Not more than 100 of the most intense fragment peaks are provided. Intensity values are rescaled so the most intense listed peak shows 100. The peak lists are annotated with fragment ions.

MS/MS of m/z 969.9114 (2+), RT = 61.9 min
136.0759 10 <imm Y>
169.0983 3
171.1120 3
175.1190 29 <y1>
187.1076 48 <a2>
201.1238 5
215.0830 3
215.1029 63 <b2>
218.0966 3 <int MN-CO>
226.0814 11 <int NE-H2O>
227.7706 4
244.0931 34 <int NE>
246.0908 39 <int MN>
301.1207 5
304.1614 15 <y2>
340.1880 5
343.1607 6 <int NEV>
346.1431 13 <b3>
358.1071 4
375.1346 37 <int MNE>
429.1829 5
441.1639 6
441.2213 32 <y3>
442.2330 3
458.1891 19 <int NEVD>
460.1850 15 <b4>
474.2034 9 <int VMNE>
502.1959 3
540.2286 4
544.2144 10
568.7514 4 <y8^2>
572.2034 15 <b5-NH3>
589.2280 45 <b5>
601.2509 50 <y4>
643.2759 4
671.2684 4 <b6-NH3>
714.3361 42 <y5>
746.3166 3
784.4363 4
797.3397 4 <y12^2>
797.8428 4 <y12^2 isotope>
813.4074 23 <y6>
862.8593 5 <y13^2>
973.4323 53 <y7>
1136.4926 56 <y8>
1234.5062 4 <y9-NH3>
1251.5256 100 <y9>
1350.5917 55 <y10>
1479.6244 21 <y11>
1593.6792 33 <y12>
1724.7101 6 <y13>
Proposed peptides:
* DVMNEVDYC(cam)VLC(cam)HER | 0.99
Molecular formula: C79H123N23O28S3
Matched intensity: 92%
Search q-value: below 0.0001
From protein: FAD-binding FR-type domain-containing protein (MXAN_5336, Q1D1I7)
Organism: Myxococcus xanthus
Precursor neutral mass: 1937.808 Da

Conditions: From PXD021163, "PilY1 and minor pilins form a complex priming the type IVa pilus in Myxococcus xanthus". Species: Myxococcus xanthus DK 1622. Sample conditions: strain: DK1622 derivative. The protease used was trypsin. Tandem mass spectra were obtained on Q Exactive.